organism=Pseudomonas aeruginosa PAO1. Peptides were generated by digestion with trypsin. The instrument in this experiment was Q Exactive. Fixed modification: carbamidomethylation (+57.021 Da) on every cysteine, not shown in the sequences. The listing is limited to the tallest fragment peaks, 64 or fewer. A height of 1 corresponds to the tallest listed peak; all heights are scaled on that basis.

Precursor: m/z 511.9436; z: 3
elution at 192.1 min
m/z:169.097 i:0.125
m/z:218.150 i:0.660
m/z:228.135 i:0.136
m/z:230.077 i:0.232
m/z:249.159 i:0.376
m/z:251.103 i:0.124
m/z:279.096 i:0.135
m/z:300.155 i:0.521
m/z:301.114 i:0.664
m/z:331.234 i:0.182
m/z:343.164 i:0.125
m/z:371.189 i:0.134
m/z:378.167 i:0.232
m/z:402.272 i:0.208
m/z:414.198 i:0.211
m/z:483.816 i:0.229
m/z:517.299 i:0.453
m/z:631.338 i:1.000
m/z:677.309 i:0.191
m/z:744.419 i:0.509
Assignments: 218.150 is y2 +AK, 331.234 is y3 +L, 402.272 is y4 +A, 517.299 is y5 +D, 631.338 is y6 +N, 744.419 is y7 +L, 378.167 is b3 +VDY, 677.309 is b6 +LEG, 228.135 is internal LN, 230.077 is internal ND, 251.103 is internal DY-CO, 279.096 is internal DY, 300.155 is internal LEG, 301.114 is internal NDA, 343.164 is internal LND, 414.198 is internal LNDA
Shortlist: {"VDYLEGLLNDALAK": "99%"}
PTMs: none
Precursor mass error: +0.2 ppm
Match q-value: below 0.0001
Source protein: Probable glyceraldehyde-3-phosphate dehydrogenase (PA2323, Q9I1F5)
Protein's organism: Pseudomonas aeruginosa
Measured neutral mass: 1532.809 Da
Order taken from the database: V1-Y3, L4-G6, A13-K14